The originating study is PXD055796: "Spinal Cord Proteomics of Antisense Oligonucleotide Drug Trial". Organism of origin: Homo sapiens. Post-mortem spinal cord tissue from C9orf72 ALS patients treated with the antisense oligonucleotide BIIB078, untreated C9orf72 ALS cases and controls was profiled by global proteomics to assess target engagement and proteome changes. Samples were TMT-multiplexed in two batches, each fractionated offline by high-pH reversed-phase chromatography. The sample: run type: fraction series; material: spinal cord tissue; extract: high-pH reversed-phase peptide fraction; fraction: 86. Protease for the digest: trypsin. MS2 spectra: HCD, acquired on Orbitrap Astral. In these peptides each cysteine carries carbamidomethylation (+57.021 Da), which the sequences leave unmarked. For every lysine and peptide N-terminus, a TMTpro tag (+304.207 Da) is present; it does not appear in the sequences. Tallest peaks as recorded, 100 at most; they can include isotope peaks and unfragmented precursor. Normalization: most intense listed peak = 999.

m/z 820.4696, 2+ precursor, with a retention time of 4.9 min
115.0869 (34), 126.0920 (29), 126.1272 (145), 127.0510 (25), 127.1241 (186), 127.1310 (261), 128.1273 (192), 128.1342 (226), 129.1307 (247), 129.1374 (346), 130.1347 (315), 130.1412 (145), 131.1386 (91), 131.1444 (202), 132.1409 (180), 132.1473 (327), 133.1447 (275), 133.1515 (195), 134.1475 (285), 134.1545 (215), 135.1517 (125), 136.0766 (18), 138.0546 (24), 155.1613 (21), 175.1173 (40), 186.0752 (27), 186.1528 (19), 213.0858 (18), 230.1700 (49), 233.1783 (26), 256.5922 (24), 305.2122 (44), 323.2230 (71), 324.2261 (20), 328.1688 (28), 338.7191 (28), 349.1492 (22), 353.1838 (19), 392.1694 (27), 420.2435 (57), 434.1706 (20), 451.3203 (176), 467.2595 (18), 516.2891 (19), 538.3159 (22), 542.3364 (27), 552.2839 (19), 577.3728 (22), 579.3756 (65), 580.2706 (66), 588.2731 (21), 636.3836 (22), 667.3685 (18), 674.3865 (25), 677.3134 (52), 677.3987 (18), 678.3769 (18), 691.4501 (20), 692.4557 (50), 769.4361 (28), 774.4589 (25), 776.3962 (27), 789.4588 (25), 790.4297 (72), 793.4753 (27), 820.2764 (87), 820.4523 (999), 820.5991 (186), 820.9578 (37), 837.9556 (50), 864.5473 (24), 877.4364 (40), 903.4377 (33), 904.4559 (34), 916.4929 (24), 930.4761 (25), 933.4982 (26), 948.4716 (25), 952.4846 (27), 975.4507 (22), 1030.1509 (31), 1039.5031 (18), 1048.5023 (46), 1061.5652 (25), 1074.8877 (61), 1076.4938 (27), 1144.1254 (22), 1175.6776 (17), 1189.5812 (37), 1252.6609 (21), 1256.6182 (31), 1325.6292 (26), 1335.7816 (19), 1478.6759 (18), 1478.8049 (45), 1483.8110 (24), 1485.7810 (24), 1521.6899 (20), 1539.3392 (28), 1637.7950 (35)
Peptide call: DCPVTALQK (99%)
Mods: only the fixed ones
Chemical formula: C59[13C]14H124N14[15N]4O21S
Theoretical neutral mass: 1638.9260 Da
Precursor mass error: -0.8 ppm
Share of listed intensity explained: 60%
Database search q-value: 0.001
Source protein: Cyclic AMP-dependent transcription factor ATF-7 (ATF7, P17544)
Precursor neutral mass: 1638.925 Da
Residues whose order the peaks leave open: none
Peak assignments: y1 = 451.3203, y2 = 579.3756, y3 = 692.4557, y5 = 864.5473, b1 = 420.2435, b2 = 580.2706, b3 = 677.3134, b4 = 776.3962, b5 = 877.4364, b6 = 948.4716, b7 = 1061.5652, b6-H2O = 930.4761, a2 = 552.2839, intact tag = 305.2122, reporter = 126.1272, reporter = 127.1241, reporter = 127.1310, reporter = 128.1273, reporter = 128.1342, reporter = 129.1307, reporter = 129.1374, reporter = 130.1347, reporter = 130.1412, reporter = 131.1386, reporter = 131.1444, reporter = 132.1409, reporter = 132.1473, reporter = 133.1447, reporter = 133.1515, reporter = 134.1475, reporter = 134.1545, reporter = 135.1517